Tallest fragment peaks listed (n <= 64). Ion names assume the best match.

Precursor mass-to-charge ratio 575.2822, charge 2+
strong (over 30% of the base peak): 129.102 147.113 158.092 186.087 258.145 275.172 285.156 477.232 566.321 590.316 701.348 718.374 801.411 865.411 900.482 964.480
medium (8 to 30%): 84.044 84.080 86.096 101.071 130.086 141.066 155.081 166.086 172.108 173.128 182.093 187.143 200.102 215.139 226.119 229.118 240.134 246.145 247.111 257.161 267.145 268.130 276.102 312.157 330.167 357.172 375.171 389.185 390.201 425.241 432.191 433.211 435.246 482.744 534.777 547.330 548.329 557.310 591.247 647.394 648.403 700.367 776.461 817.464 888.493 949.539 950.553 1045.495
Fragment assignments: y7 = 865.41; a2 = 158.09; y4 = 477.23; b3 = 285.16; y7-CH4SO = 801.41; y2 = 275.17; y8 = 964.48; y6 = 718.37; y2-NH3 = 258.15; b2 = 186.09; y5 = 590.32; y1-H2O = 129.10; y1 = 147.11; y6-NH3 = 701.35; y8-CH4SO = 900.48; a3 = 257.16; internal-M[+15.9949]Q = 276.10; y3 = 390.20; y1-NH3 = 130.09; y7²⁺ = 433.21; imm(Q-NH3) = 84.04; internal-VM[+15.9949] = 247.11; imm(L/I) = 86.10; b3-NH3 = 268.13; internal-VM[+15.9949]Q = 375.17; imm(K-NH3) = 84.08; y8²⁺ = 482.74; y6-H2O = 700.37; b4 = 432.19; imm(Q) = 101.07; internal-M[+15.9949]QL = 389.19; b3-H2O = 267.15
Ranked matches: {"NAVM[+15.9949]QLSDQK": "very strong, 99%"}
Modifications: oxidation on M4
Molecular formula: C46H80N14O18S
Share of listed intensity explained: 67%
Cleavages seen: 8 of 9
From protein: Toprim domain-containing protein (KIW84_014533, A0A9D5BND9)
Measured neutral mass: 1148.550 Da
Residues whose order the peaks leave open: N1-A2

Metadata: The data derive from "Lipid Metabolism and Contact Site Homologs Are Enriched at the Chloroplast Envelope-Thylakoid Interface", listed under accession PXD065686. Species: Lathyrus oleraceus. Sample conditions: material: chloroplast membrane fraction; extract: sucrose gradient membrane fraction, in-gel tryptic digest. Proteolysis was carried out with trypsin. Acquisition was done on Orbitrap Eclipse.